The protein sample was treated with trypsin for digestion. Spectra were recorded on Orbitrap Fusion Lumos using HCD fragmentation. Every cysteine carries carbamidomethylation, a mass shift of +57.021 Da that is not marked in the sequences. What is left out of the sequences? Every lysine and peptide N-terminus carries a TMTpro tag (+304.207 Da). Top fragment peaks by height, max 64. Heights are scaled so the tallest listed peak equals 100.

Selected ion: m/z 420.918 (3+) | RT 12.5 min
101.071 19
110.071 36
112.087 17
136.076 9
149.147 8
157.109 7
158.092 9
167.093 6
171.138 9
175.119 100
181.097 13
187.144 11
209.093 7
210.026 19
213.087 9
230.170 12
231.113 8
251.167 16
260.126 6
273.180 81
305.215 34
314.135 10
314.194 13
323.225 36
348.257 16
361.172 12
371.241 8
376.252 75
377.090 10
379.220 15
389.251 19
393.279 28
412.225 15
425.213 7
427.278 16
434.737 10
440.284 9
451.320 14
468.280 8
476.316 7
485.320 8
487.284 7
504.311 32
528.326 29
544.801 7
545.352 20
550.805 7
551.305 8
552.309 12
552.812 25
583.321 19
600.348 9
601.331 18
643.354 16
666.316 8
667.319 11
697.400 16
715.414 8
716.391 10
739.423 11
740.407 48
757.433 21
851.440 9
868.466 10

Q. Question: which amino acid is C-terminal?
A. Arginine (R).

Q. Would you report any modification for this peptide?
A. No, none.

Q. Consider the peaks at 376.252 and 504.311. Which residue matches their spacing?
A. The peaks are 128.059 apart, matching glutamine (Q) with residue mass 128.059.

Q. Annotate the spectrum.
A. 175.119 [y1], 545.352 [y4], 273.180 [y4^2], 757.433 [y6], 379.220 [y6^2], 376.252 [b1], 504.311 [b2], 716.391 [b4], 157.109 [y1-H2O], 158.092 [y1-NH3], 314.194 [y2-NH3], 427.278 [y3-NH3], 528.326 [y4-NH3], 643.354 [y5-NH3], 739.423 [y6-H2O], 740.407 [y6-NH3], 868.466 [y7-NH3], 434.737 [y7-NH3^2], 487.284 [b2-NH3], 348.257 [a1], 476.316 [a2], 213.087 [int PD], 314.135 [int PDT], 371.241 [int TLR], 583.321 [int PDTLR], 101.071 [immonium Q], 112.087 [immonium R-NH3], 305.215 [whole tag]

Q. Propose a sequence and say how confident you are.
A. AQPDTLRR
Conf.: 99%
Also possible: none